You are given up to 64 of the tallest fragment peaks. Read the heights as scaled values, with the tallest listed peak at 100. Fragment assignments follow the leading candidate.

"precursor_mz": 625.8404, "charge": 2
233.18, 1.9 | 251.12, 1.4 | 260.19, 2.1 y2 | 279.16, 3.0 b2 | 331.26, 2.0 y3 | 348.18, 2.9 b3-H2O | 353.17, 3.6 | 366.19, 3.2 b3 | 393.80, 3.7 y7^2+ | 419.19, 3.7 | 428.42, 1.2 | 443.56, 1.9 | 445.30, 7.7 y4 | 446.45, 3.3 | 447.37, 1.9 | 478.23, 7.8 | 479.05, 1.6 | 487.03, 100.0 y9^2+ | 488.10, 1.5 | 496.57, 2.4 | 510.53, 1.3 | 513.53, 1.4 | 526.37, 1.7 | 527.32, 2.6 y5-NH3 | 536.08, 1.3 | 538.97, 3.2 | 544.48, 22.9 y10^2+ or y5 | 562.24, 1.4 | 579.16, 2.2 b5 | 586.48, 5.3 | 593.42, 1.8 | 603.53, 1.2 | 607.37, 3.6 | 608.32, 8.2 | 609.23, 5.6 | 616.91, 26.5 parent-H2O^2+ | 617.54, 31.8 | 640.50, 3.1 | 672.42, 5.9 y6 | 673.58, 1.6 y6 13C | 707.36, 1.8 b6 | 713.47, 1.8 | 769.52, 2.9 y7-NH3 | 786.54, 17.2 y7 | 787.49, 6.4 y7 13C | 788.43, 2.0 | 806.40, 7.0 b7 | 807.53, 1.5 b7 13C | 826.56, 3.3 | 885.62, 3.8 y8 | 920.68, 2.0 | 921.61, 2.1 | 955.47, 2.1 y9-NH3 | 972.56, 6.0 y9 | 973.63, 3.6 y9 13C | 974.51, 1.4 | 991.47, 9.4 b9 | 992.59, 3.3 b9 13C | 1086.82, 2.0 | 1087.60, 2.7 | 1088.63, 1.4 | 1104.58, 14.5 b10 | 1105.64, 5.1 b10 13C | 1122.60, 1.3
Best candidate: YDSVNKVNAIK (secure)
Modifications: none
Molecular formula: C55H91N15O18
Error: -0.3 ppm
Protein match: Small ribosomal subunit protein uS8 (rpsH, Q8A490)
Location: 64-74

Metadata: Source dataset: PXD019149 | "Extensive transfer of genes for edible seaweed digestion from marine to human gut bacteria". The sample derives from Bacteroides thetaiotaomicron. Sample conditions: strain: 3731. The protease used was trypsin. Fragment spectra were generated by CID and measured on LTQ Orbitrap Classic. Expect fragment mass errors of up to 0.5 m/z.